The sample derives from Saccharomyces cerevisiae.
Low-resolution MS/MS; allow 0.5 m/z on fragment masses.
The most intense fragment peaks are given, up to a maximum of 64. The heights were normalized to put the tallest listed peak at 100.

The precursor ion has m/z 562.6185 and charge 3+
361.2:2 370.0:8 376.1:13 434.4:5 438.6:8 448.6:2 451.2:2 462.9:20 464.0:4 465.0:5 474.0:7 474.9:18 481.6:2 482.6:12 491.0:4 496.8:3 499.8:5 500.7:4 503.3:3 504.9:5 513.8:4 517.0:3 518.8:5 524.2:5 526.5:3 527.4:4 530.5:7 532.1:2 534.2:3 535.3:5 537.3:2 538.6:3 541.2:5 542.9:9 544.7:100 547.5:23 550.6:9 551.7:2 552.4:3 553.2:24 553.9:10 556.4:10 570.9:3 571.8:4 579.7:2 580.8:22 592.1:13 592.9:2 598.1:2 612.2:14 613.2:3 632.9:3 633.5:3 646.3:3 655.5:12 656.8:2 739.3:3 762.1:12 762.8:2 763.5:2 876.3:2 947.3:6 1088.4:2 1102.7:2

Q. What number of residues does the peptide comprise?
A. Peptide length = 13 residues.

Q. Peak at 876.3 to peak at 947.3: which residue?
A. The gap equals 71.0 and corresponds to alanine (A), which has a residue mass of 71.0.

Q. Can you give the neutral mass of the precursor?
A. 1684.834 Da, calculated as (m/z − 1.00728) × 3.

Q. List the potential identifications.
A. (+229.16)-SSSAAEGGAM(+15.99)ESK(+229.16) - 99%

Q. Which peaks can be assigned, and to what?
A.
m/z 376.1: y1
m/z 592.1: y3
m/z 739.3: y4
m/z 598.1: y10²⁺
m/z 762.1: b6
m/z 876.3: b8
m/z 947.3: b9
m/z 547.5: b10²⁺
m/z 612.2: b11²⁺
m/z 655.5: b12²⁺
m/z 556.4: prec-H2O³⁺

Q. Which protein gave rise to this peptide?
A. Protein kinase C-like 1 (PKC1, P24583), residues 152 to 164.

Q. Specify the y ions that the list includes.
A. y1, y3, y4 and y10.